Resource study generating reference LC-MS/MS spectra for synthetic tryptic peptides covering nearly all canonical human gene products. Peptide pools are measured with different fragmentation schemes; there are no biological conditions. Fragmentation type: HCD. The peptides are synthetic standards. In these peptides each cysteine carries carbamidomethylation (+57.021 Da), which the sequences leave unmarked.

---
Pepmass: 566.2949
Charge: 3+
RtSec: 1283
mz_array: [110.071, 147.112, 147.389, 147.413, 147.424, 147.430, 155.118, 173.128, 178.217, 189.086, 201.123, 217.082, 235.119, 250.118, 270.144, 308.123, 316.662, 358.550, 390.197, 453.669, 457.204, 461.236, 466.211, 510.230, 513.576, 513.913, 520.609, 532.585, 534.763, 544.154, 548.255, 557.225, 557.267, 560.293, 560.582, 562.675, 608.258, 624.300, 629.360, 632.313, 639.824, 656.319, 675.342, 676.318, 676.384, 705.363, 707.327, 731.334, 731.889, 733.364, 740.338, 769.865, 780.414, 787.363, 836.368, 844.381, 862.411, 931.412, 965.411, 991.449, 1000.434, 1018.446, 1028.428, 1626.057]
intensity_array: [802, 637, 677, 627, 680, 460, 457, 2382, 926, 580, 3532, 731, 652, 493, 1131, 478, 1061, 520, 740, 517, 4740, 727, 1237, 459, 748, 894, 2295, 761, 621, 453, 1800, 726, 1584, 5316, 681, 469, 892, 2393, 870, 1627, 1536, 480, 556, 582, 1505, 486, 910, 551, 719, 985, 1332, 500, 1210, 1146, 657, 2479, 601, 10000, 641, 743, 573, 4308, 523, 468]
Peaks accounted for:
- 147.112: y1
- 629.360: y7
- 639.824: y13^2
- 675.342: y14^2
- 731.889: y15^2
- 780.414: y16^2
- 520.609: y16^3
- 235.119: b2
- 534.763: b10^2
- 560.293: prec-H2O^3
- 110.071: Imm-H
Best match: HPLAPSAEQHPASGGLK, probability 0.90
Mods: none
Formula: C74H117N23O23
Theoretical neutral mass: 1695.8693 Da
Mass error: -3.8 ppm
Measured neutral mass: 1695.863 Da